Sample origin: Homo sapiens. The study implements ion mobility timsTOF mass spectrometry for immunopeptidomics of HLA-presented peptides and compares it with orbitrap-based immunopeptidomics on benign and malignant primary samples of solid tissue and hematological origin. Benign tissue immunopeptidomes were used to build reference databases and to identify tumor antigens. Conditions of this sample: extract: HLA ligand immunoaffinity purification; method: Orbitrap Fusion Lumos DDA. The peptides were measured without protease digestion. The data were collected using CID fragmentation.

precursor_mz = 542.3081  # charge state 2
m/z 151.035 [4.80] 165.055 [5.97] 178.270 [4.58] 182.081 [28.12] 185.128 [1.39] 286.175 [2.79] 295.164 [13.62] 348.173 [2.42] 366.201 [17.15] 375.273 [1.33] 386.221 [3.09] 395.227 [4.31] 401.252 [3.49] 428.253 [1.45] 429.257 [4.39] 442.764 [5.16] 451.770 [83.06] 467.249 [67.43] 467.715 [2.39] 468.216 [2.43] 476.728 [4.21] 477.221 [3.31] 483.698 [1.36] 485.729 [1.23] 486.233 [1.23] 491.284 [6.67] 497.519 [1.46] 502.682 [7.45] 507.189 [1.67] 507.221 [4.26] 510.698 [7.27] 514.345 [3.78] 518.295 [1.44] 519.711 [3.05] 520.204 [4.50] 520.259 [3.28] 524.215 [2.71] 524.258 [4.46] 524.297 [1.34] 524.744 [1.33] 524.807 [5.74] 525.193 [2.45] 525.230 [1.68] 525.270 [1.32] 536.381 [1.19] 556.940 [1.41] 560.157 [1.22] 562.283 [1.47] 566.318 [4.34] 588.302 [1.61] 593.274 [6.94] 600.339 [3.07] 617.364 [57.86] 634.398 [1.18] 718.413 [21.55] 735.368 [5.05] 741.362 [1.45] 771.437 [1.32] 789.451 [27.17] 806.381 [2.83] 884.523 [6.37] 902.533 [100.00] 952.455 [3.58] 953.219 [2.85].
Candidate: QYLLVTALY (prob. 99%)
Mods: none
Theoretical neutral mass: 1082.6012 Da
Precursor mass error: +0.4 ppm
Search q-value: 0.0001
From protein: Serine palmitoyltransferase small subunit A (SPTSSA, Q969W0)
Protein's organism: Homo sapiens
Neutral mass: 1082.602 Da
Labelled peaks: {"y1": 182.081, "internal AL": 185.128, "internal TAL": 286.175, "y2": 295.164, "y3": 366.201, "y4": 467.249, "b4": 518.295, "y5": 566.318, "b5-NH3": 600.339, "b5": 617.364, "b6": 718.413, "b7-H2O": 771.437, "b7": 789.451, "b8-H2O": 884.523, "b8": 902.533}